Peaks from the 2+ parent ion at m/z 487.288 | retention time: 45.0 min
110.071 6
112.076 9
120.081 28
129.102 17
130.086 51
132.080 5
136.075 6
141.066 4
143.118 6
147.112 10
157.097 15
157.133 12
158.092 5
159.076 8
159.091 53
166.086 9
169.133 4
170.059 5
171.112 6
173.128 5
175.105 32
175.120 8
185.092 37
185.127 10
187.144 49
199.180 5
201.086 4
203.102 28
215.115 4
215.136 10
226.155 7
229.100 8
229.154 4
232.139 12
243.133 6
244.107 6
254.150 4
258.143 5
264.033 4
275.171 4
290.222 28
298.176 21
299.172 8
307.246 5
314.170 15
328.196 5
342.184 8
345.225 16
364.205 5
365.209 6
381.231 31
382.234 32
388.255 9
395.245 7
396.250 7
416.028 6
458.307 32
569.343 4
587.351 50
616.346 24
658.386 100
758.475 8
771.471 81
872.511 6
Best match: TTLAELIGR [leaning, 65%]; or TTLAEIIGR [doubtful, 35%]
Mass alone cannot separate the I and L versions.
Observed mass: 972.561 Da
Peak annotations (top candidate):
658.386	y6
771.471	y7
587.351	y5
185.092	b2-H2O
175.105	a2
458.307	y4
203.102	b2
298.176	b3-H2O
345.225	y3
314.170	internal LAE
157.133	internal LA-CO
232.139	y2
185.127	internal LA
175.120	y1
243.133	internal EL
872.511	y8
171.112	internal IG
143.118	internal IG-CO
328.196	y3-NH3
158.092	y1-NH3
201.086	internal AE
215.115	y2-NH3
569.343	y5-H2O

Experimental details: Proteins were cut into peptides with trypsin. Mass spectrometer: Q Exactive HF.